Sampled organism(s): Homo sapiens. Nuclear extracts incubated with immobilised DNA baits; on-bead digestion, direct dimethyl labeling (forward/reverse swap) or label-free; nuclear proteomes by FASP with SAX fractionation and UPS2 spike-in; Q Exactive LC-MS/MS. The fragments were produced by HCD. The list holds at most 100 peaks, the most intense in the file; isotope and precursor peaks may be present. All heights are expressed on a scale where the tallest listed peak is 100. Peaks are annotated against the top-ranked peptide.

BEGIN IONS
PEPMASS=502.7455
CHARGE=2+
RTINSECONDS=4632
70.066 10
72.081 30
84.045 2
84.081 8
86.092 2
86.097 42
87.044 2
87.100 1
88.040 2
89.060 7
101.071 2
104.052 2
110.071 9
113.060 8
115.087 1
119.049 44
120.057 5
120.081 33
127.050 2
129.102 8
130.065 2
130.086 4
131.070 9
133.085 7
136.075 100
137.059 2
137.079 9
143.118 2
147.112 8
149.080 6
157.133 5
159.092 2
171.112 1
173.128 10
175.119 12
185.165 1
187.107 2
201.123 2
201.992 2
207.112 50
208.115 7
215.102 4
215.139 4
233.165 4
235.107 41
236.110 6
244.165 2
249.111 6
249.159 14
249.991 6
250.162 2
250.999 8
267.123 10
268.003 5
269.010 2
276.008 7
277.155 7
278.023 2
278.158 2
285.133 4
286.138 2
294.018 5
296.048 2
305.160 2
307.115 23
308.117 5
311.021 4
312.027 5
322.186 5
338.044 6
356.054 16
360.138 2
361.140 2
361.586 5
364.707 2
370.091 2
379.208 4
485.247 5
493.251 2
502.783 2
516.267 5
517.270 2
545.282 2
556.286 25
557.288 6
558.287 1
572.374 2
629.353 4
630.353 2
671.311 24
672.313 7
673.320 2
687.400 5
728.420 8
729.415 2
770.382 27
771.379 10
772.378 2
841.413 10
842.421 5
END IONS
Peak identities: immonium V (72.081), immonium D (88.040), immonium F (120.081), immonium Y (136.075), immonium Y 13C (137.079), AV-CO internal (143.118), AV internal (171.112), y(1) (175.119), VD-CO internal (187.107), a(2) (207.112), a(2) 13C (208.115), VD internal (215.102), b(2) (235.107), b(2) 13C (236.110), AVD internal (286.138), y(2)-NH3 (305.160), y(2) (322.186), y(3) (485.247), y(4) (556.286), y(4) 13C (557.288), y(4) 13C2 (558.287), y(5) (671.311), y(5) 13C (672.313), y(5) 13C2 (673.320), y(6) (770.382), y(6) 13C (771.379), y(6) 13C2 (772.378), y(7) (841.413), y(7) 13C (842.421)
Possible identities:
* YAVDAYFR | secure
Calculated monoisotopic mass: 1003.4763 Da | Mass error: +0.1 ppm | Intensity explained: 51% | Backbone bonds with an ion: 7 of 7 | Order taken from the database: none